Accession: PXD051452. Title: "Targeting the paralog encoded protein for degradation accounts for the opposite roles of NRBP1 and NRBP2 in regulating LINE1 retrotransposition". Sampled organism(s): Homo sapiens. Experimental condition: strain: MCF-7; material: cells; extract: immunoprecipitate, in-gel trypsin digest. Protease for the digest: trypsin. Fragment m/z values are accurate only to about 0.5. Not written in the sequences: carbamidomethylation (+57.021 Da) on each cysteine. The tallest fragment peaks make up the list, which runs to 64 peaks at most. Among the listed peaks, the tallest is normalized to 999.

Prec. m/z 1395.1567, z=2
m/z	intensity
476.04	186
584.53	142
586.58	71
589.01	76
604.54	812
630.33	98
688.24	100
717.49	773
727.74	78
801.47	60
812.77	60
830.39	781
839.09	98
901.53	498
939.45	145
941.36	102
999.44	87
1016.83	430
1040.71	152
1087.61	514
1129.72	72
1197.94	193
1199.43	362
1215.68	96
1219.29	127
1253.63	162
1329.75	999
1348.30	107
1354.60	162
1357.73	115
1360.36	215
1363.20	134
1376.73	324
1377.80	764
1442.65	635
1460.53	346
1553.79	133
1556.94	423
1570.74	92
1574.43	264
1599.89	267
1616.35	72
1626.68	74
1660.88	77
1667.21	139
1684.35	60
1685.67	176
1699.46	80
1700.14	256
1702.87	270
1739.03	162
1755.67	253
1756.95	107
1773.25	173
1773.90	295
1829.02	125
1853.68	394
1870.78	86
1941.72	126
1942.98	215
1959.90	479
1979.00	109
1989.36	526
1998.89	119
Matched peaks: 476.04 -> y4 | 604.54 -> y5 | 717.49 -> y6 | 830.39 -> y7 | 901.53 -> y8 | 1016.83 -> y9 | 1087.61 -> y10 | 1215.68 -> y11 | 1329.75 -> y12 | 1442.65 -> y13 | 1570.74 -> y14 | 1700.14 -> y15 | 1829.02 -> y16 | 1253.63 -> y22++ | 688.24 -> b6 | 801.47 -> b7 | 1460.53 -> b12 | 1702.87 -> b14 | 1773.90 -> b15 | 1959.90 -> b17 | 586.58 -> y5-H2O | 812.77 -> y7-H2O | 999.44 -> y9-NH3 | 1553.79 -> y14-NH3 | 1685.67 -> b14-NH3 | 1756.95 -> b15-NH3 | 1870.78 -> b16-H2O | 1942.98 -> b17-NH3
Leading candidate: (ac)-LQM(ox)EAGLCEEQLNQADALLQSDVR (70%); or anything else (30%)